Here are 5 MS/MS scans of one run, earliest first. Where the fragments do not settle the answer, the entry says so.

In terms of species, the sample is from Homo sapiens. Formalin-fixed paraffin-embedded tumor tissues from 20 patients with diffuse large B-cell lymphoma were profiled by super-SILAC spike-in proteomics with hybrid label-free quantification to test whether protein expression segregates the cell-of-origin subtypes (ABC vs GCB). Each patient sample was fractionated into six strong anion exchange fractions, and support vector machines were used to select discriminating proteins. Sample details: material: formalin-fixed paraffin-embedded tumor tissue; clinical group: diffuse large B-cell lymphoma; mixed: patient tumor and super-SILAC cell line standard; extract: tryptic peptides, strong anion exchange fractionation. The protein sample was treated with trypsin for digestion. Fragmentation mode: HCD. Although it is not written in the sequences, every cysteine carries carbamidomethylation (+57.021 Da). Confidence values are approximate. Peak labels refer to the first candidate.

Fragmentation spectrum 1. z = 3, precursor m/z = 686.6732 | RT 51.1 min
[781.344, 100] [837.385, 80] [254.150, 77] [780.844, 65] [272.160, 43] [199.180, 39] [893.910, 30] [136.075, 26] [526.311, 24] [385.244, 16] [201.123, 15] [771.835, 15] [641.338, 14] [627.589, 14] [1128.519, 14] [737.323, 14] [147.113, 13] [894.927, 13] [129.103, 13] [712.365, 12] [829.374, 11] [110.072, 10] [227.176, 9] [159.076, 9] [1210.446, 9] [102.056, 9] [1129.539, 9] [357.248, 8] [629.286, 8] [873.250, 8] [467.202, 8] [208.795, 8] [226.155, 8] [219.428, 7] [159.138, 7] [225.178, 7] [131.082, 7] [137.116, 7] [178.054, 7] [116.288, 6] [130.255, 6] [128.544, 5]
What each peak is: y1 (147.113); y4 (526.311); y5 (641.338); y6 (712.365); y10 (1128.519); y11++ (629.286); y13++ (737.323); y14++ (780.844); y15++ (837.385); y16++ (893.910); b2 (159.076); b3 (272.160); b4 (385.244); y1-H2O (129.103); y14-H2O++ (771.835); b3-H2O (254.150); a2 (131.082); a4 (357.248); int IL-CO (199.180); int IS (201.123); int IL (227.176); E immonium (102.056); H immonium (110.072); y14++ 13C (781.344)
Peptide candidates:
1) GTILISSEEGETEAN(+0.98)NHKK | strong

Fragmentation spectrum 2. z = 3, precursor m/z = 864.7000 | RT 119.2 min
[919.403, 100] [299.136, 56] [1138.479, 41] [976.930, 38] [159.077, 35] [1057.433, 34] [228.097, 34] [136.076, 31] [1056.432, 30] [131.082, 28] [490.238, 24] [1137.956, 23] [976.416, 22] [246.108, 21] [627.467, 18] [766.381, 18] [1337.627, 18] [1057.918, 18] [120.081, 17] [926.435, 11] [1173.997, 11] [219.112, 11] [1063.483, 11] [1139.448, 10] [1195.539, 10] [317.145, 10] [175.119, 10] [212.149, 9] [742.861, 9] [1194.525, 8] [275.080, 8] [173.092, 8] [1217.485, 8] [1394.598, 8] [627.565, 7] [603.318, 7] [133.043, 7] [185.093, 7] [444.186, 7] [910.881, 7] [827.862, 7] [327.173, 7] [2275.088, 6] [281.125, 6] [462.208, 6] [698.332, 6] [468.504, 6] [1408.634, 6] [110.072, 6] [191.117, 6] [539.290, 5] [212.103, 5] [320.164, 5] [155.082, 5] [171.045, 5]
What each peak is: y1 (175.119); y7 (926.435); y8 (1063.483); y9 (1194.525); y11 (1394.598); y15++ (919.403); y16++ (976.416); y17++ (1056.432); y18++ (1137.956); b2 (159.077); b3 (246.108); b4 (317.145); y15-NH3++ (910.881); b3-H2O (228.097); b4-H2O (299.136); a2 (131.082); int PS (185.093); int NP (212.103); int CN (275.080); int PSMQ (444.186); H immonium (110.072); C(cam) immonium (133.043); Y immonium (136.076); y9 13C (1195.539)
Peptide candidates:
1) SASAYCNPSMQAEMHMEQSLYR isolated at M+1 | strong

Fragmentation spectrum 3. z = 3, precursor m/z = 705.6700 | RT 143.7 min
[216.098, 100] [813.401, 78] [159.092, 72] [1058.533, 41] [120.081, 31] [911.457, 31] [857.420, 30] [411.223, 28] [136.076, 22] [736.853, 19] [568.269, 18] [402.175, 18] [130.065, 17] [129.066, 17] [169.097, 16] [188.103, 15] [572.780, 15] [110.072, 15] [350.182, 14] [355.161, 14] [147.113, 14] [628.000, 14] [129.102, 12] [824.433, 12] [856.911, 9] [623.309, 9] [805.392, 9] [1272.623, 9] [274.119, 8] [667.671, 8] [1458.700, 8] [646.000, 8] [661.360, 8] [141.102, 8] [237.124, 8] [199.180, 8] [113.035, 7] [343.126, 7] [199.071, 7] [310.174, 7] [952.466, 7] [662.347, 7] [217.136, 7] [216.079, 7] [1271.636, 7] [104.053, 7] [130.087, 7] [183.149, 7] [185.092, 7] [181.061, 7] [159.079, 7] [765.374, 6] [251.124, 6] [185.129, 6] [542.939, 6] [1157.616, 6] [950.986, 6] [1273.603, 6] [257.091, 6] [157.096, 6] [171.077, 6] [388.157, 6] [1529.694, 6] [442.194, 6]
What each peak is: y1 (147.113); y2 (310.174); y3 (411.223); y5 (661.360); y6 (824.433); y7 (911.457); y8 (1058.533); y9 (1157.616); y10 (1271.636); y14++ (813.401); y15++ (856.911); b2 (216.098); b3 (402.175); y1-H2O (129.102); y1-NH3 (130.087); b2-NH3 (199.071); a2 (188.103); int AG (129.066); int PA-CO (141.102); int SP-CO (157.096); int PA (169.097); int SP (185.092); int WS (274.119); int PAGE (355.161); int PAGENV (568.269); H immonium (110.072); F immonium (120.081); Y immonium (136.076); W immonium (159.092); y15++ 13C (857.420)
Peptide candidates:
1) TNWSPAGENVFSYHITYK isolated at M+1 | moderate
2) TNWSPAGEN(+0.98)VFSYHITYK | very weak

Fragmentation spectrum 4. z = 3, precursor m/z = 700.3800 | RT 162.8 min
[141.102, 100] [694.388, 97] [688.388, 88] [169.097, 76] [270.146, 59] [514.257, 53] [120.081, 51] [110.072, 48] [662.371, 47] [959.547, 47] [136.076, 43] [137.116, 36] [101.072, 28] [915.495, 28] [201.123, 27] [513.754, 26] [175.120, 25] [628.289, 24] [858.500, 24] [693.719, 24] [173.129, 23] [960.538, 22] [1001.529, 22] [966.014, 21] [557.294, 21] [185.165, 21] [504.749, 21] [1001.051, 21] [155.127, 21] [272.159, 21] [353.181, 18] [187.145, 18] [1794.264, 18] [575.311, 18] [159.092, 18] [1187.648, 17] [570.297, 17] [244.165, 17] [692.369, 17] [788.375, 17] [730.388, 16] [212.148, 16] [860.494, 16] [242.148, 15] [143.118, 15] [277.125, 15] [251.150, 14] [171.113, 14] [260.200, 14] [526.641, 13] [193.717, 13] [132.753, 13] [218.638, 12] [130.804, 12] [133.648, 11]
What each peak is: y1 (175.120); y5 (575.311); y6 (688.388); y8 (858.500); y9 (959.547); y12++ (662.371); y16++ (915.495); y17++ (966.014); y18++ (1001.529); b2 (169.097); b3 (270.146); y5-H2O (557.294); b4-H2O (353.181); a2 (141.102); a3 (242.148); int GI-CO (143.118); int GI (171.113); int LTG (272.159); H immonium (110.072); Y immonium (136.076)
Peptide candidates:
1) PATTLYQ(+0.98)HNLTGILETAVR | moderate
2) PATTLYQHN(+0.98)LTGILETAVR | very weak
3) PATTLYQHNLTGILETAVR isolated at M+1 | very weak

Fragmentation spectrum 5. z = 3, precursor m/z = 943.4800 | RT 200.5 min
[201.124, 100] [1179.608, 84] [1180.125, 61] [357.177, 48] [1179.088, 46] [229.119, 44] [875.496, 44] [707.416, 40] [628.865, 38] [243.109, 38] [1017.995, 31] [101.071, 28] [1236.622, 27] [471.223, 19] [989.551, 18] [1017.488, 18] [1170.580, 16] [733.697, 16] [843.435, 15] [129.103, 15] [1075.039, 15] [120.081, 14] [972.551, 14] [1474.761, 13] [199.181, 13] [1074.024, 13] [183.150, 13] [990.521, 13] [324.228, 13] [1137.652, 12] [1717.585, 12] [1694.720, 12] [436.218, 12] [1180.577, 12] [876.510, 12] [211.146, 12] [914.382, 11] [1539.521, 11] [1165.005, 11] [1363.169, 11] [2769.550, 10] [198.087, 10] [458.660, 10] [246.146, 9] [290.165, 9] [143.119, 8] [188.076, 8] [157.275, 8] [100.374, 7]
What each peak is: y6 (707.416); y8 (875.496); y9 (989.551); y17++ (1017.995); y20++ (1179.608); y21++ (1236.622); b2 (229.119); b3 (357.177); b4 (471.223); y1-H2O (129.103); y20-H2O++ (1170.580); a2 (201.124); int PI-CO (183.150); int PI (211.146); int QN (243.109); int PII (324.228); Q immonium (101.071)
Peptide candidates:
1) DLQNPIIVQ(+0.98)LCDQWDNPAPVQHVK | very weak
2) DLQNPIIVQLCDQ(+0.98)WDNPAPVQHVK | very weak
3) DLQNPIIVQLCDQWDNPAPVQHVK isolated at M+1 | very weak